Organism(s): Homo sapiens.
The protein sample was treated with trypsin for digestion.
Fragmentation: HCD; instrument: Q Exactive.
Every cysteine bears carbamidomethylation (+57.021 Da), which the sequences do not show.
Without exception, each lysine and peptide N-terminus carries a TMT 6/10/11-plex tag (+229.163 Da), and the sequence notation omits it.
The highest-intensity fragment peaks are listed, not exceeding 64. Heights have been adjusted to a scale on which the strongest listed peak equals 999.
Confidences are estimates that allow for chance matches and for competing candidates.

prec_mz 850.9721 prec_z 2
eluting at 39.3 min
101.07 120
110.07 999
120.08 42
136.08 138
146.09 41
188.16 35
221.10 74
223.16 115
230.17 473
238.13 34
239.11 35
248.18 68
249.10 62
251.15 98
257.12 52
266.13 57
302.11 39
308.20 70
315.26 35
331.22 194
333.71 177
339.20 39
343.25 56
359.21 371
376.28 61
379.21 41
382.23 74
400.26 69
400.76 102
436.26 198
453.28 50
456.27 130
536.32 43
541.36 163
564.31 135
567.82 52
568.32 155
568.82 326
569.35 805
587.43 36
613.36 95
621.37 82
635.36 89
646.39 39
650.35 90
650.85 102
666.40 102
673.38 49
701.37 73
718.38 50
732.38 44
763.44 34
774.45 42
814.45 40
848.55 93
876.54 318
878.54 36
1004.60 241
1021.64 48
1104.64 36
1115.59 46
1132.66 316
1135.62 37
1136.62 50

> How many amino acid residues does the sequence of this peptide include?
Its length is 12 residues.

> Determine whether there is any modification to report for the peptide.
Nope.

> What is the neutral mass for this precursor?
Evaluating 2 × (m/z − 1.00728) gives 1699.930 Da.

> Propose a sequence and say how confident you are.
EPLPPIQQHIWN
Probability: 99%

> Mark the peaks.
110.07 = Imm-H | 569.35 = b_3 | 230.17 = cleaved tag | 359.21 = b_1 | 876.54 = b_6 | 1132.66 = b_8 | 1004.60 = b_7 | 436.26 = internal-PPIQ | 331.22 = a_1 | 541.36 = a_3 | 564.31 = internal-PPIQQ | 456.27 = b_2 | 101.07 = Imm-Q | 223.16 = internal-HI-CO | 666.40 = b_4 | 251.15 = internal-HI | 848.55 = a_6 | 635.36 = b_9^2 | 701.37 = internal-PPIQQH | 308.20 = internal-PLP | 266.13 = internal-QH | 257.12 = internal-QQ | 379.21 = internal-QHI | 646.39 = internal-PLPPIQ | 302.11 = y_2-NH3 | 339.20 = internal-PIQ | 238.13 = internal-QH-CO

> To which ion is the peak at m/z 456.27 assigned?
That's b_2 at m/z 456.27, in other words the first 2 residues (EP), charge 1+.

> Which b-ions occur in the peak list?
b1, b2, b3, b4, b6, b7, b8 and b9.